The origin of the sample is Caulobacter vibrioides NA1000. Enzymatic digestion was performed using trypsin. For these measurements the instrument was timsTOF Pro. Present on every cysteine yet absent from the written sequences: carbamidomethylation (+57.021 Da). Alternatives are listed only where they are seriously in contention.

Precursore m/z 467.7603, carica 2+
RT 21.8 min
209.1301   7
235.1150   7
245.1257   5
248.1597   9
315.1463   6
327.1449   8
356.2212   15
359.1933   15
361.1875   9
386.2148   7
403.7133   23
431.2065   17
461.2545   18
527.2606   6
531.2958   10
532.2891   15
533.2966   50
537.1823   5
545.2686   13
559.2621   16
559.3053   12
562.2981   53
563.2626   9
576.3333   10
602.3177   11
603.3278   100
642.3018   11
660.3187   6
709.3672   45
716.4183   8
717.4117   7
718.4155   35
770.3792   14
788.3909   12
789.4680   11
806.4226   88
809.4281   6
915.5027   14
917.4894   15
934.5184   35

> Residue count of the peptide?
It has 7 residues.

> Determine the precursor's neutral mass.
933.506 Da, which is the difference m/z − 1.00728 multiplied by 2.

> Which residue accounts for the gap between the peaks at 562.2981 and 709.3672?
The separation is 147.0691, consistent with phenylalanine (F) at residue mass 147.0684.

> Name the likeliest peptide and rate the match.
- KPFWQTK: 99%

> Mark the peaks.
y2 at 248.1597, y4 at 562.2981, y5 at 709.3672, y6 at 806.4226, y6++ at 403.7133, b4 at 559.3053, y3-NH3 at 359.1933, y4-NH3 at 545.2686, b2-NH3 at 209.1301, precursor at 934.5184, internal PFW at 431.2065, internal PFWQ at 559.2621, internal FWQT at 563.2626, internal PFWQT at 660.3187

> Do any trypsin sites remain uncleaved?
No, none.

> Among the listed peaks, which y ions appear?
y2, y4, y5 and y6.